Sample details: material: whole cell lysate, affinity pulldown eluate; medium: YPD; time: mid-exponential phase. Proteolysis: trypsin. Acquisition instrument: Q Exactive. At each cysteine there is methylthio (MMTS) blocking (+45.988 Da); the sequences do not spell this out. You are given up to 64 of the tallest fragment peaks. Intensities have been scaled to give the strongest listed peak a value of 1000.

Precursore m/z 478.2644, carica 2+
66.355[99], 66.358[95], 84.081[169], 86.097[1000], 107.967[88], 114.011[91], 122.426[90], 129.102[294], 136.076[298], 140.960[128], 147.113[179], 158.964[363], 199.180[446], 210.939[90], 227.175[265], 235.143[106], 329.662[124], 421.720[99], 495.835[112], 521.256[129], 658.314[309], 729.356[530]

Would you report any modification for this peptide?
No modifications to list.

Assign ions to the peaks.
84.081: immonium K-NH3
86.097: immonium L/I
129.102: y1-H2O
147.113: y1
199.180: a2
227.175: b2
329.662: y6(2+)
421.720: y8(2+)
521.256: y5
658.314: y6
729.356: y7

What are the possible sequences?
- IIAHGESTK [very strong]

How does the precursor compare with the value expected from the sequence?
Taking 478.2640 as the calculated m/z, the error equals +0.8 ppm.

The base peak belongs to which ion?
You are looking at immonium L/I at m/z 86.097, which corresponds to the immonium ion of leucine or isoleucine.

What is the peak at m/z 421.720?
Peak at m/z 421.720, assigned y8(2+): the last 8 residues (IAHGESTK), charge 2+.